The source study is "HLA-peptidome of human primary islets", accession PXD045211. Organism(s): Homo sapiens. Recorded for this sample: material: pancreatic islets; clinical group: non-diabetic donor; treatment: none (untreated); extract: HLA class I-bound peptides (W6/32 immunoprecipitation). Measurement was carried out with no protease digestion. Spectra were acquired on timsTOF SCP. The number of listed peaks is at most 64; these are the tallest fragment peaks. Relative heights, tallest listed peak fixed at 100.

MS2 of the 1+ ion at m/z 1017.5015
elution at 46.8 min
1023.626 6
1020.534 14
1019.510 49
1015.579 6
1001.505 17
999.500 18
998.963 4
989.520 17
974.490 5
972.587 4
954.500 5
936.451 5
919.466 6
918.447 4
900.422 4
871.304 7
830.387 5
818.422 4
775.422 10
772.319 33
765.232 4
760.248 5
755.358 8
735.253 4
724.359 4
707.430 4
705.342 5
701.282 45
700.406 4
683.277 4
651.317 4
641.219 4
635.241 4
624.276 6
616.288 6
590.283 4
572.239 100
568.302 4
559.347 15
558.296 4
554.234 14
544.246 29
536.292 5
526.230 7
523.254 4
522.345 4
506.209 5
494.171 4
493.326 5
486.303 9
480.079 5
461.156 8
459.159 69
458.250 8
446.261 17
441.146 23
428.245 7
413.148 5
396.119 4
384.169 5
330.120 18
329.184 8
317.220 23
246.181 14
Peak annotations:
* 246.181 = y2
* 317.220 = y3
* 446.261 = y4
* 559.347 = y5
* 775.422 = y7
* 459.159 = b4
* 572.239 = b5
* 701.282 = b6
* 772.319 = b7
* 900.422 = b8
* 428.245 = y4-18
* 441.146 = b4-18
* 554.234 = b5-18
* 683.277 = b6-18
* 544.246 = a5
* 329.184 = internal EAK
Peptide call: [Gln->pyro-Glu]-QMSEIEAKV, 99%
Molecular formula: C43H72N10O16S
Matched intensity: 54%
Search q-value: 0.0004
Protein match: Talin-1 (TLN1, Q9Y490)
Residues: 288-296
Precursor neutral mass: 1016.494 Da